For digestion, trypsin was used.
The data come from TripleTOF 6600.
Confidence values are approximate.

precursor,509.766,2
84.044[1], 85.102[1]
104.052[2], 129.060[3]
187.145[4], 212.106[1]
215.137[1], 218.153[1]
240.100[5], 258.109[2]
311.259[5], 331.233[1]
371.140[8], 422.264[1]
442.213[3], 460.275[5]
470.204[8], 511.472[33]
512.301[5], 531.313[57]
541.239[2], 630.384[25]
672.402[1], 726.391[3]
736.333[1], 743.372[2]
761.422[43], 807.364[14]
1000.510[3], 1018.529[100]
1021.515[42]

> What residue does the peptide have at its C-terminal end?
Residue: lysine (K).

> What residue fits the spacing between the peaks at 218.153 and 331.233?
Gap: 113.080 | Match: leucine or isoleucine (L/I) | Residue mass: 113.084

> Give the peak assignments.
84.04 immonium E-H2O
104.05 immonium M
218.15 y2
240.10 b2-H2O
258.11 b2
331.23 y3
371.14 b3-H2O
460.28 y4
470.20 b4-H2O
531.31 y5
541.24 b5-H2O
630.38 y6
761.42 y7
1018.53 parent

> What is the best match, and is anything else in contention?
EQMVAELAK
Probability: 99%

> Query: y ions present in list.
y2, y3, y4, y5, y6 and y7.

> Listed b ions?
b2.

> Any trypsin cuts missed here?
Zero.